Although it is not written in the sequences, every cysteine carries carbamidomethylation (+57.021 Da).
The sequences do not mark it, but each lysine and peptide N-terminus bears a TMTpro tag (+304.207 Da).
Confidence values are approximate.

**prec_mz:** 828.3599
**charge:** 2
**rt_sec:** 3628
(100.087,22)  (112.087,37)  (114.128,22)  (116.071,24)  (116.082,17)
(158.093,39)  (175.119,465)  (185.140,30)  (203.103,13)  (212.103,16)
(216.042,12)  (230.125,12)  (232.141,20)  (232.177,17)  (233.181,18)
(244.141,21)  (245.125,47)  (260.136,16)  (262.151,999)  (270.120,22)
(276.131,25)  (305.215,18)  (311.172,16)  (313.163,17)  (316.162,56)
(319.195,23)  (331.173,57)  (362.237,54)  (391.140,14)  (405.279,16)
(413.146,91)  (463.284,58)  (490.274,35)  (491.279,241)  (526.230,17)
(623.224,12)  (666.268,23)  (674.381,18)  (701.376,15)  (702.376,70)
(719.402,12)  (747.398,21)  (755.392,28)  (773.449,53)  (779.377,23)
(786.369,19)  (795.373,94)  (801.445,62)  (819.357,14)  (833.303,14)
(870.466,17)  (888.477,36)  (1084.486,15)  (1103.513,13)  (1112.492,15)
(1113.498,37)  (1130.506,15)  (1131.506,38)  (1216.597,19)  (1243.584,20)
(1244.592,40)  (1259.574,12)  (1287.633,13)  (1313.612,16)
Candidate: GEVPNGY[Phospho]NVS[Phospho]R
Match confidence: confident
Runners-up: -
Molecular formula: C58[13C]7H105N17[15N]2O27P2 | Monoisotopic mass: 1654.7078 Da | Precursor mass error: -1.5 ppm | Share of listed intensity explained: 33% | Bond coverage: 4 of 10 | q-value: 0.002 | Observed mass: 1654.705 Da
Annotation:
ion	m/z
y1	175.119
b1	362.237
b2	491.279
b5	801.445
y1-NH3	158.093
y2-H3PO4	244.141
b7-NH3	1084.486
a2	463.284
a5	773.449
p-H3PO4++	779.377
p-H2O++	819.357
internal VPN	311.172
imm(R-NH3)	112.087
imm(Y(ph))	216.042
whole tag	305.215

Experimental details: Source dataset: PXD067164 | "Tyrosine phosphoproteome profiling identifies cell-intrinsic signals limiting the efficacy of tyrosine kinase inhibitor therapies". This one is from Homo sapiens. Conditions of this sample: material: cultured cancer cells; medium: RPMI-1640 with 10% FBS; extract: phosphotyrosine peptide immunoprecipitation then Fe-NTA enrichment. Protein cleavage by trypsin. Fragment spectra were generated by HCD and measured on Orbitrap Exploris 480.